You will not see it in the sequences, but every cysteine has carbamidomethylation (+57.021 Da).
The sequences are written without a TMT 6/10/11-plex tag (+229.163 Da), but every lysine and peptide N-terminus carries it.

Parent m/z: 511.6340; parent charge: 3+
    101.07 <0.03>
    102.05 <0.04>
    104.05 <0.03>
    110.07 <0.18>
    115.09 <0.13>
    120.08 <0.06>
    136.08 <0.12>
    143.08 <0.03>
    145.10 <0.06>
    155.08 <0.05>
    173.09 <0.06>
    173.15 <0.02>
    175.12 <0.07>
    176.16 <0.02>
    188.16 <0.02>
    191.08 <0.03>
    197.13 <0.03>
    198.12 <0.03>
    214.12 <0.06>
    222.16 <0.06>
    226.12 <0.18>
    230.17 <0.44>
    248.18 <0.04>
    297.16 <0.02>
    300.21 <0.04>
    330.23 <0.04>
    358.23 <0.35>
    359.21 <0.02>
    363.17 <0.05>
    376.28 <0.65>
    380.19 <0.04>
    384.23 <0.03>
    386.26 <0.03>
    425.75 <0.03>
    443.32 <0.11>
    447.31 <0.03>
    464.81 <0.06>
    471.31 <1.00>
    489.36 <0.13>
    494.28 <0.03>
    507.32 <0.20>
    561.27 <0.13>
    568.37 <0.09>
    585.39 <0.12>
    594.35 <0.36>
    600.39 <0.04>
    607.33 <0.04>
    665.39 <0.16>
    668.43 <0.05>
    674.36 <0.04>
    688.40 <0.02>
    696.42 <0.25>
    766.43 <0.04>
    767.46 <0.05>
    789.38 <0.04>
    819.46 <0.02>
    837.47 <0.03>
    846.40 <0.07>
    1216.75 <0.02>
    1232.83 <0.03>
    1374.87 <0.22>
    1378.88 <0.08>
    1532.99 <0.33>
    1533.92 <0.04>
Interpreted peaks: 101.07 [Q immonium], 104.05 [M immonium], 145.10 [internal-AT-CO], 155.08 [internal-AT-H2O], 173.09 [internal-AT], 198.12 [internal-PQ-CO], 226.12 [internal-PQ], 230.17 [intact tag], 297.16 [internal-PQA], 330.23 [a1], 358.23 [b1], 376.28 [y1], 443.32 [a2], 471.31 [b2], 507.32 [y2], 568.37 [b3], 594.35 [y3], 665.39 [y4], 668.43 [a4], 696.42 [b4], 766.43 [y5], 767.46 [b5], 819.46 [y6-H2O], 837.47 [y6]
Proposed sequence: QIPQATASMK
P(correct): 0.99
Modified residues: only the fixed ones
Matched intensity: 62%
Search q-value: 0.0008
From protein: D-3-phosphoglycerate dehydrogenase (PHGDH, O43175)
Protein positions: 120-129
Residues whose order the peaks leave open: none

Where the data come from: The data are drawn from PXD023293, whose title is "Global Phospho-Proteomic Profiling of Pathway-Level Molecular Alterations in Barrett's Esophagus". Organism(s): Homo sapiens. Experimental condition: material: esophageal biopsy; multiplexed: Barrett's esophagus, paired adjacent normal and non-Barrett's control biopsies. Proteolysis was carried out with trypsin. The instrument used was Q Exactive HF-X. Charge deconvolution was applied to those fragments whose charge was readable.